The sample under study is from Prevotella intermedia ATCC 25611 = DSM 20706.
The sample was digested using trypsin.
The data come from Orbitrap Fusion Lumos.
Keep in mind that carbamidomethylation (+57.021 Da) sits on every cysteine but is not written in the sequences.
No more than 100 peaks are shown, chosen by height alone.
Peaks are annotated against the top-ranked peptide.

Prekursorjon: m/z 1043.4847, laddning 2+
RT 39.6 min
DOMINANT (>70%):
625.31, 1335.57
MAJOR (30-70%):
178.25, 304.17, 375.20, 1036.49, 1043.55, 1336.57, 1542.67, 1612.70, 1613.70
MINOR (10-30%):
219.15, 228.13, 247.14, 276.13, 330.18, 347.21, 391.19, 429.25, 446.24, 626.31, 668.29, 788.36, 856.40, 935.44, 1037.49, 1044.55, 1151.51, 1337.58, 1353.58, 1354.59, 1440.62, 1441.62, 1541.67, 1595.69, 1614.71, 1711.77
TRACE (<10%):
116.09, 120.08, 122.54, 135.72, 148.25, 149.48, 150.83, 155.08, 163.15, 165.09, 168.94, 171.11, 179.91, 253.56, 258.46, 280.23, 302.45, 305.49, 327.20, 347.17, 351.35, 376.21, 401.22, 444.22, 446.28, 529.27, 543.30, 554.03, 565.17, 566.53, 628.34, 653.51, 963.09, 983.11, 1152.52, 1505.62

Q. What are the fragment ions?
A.
1335.57,y10-H2O
625.31,y5
1336.57,y10-H2O isotope
1612.70,y13
375.20,b4
1613.70,y13 isotope
1036.49,y8
304.17,b3
1542.67,y12 isotope
1440.62,y11
1541.67,y12
347.21,a4
626.31,y5 isotope
1441.62,y11 isotope
1353.58,y10
1614.71,y13 2nd isotope
1337.58,y10-H2O 2nd isotope
1711.77,y14
788.36,y6
228.13,internal GAV
247.14,b2
219.15,a2
276.13,internal FGA
668.29,y10-H2O++
1037.49,y8 isotope
1151.51,y9
1595.69,y13-NH3
391.19,y3
1354.59,y10 isotope
935.44,y7
1152.52,y9 isotope
376.21,b4 isotope
120.08,immonium F
628.34,b7-H2O
171.11,internal AV

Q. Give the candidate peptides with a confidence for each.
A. {"VFGAVATSW[Oxidation]DTFYPHSER": "90%"}